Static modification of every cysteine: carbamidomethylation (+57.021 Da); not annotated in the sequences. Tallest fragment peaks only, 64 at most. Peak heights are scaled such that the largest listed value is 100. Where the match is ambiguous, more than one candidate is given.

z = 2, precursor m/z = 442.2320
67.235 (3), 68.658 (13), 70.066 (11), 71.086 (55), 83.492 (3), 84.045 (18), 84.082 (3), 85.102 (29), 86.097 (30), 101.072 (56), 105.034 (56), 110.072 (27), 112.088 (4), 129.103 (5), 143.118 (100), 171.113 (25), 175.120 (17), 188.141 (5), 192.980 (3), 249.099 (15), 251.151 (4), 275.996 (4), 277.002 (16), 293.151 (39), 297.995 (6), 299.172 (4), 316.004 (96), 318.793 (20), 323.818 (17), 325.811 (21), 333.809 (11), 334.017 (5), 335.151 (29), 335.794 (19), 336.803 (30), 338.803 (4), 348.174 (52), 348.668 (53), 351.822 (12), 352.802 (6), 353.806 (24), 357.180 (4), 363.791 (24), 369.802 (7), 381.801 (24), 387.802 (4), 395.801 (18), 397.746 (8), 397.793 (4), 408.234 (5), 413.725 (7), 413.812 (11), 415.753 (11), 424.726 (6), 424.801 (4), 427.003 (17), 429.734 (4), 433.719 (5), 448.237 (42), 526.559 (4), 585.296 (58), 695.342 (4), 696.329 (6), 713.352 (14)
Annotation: 175.120 is y1; 335.151 is y2; 448.237 is y3; 585.296 is y4; 293.151 is y4^2; 713.352 is y5; 357.180 is y5^2; 413.725 is y6^2; 171.113 is b2; 299.172 is b3; 696.329 is y5-NH3; 348.668 is y5-NH3^2; 143.118 is a2; 433.719 is precursor-NH3^2; 84.045 is Q-NH3 immonium; 86.097 is L/I immonium; 101.072 is Q immonium; 110.072 is H immonium; 112.088 is R-NH3 immonium
Likeliest peptide: GLQHLCR
P(correct): 99%
Formula: C36H62N14O10S; Mass error: +0.0 ppm; Cleavages seen: 6 of 6; Protein: 40S ribosomal protein S25 (Tc00.1047053504105.94, Q4DTX6); Protein positions: 85-91; Precursor neutral mass: 882.449 Da; Order not fixed by the main ion series: none

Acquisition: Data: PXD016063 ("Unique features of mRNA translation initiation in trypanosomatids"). Species in the dataset: Leishmania tarentolae and Trypanosoma cruzi strain CL Brener. The study determines the cryo-EM structure of the 43S pre-initiation complex from Trypanosoma cruzi and compares features with mammals. Mass spectrometry identified the protein composition of purified initiation complexes, including a kinetoplastid-specific DDX60-like helicase. The proteins had been digested by trypsin. The instrument used was Q Exactive.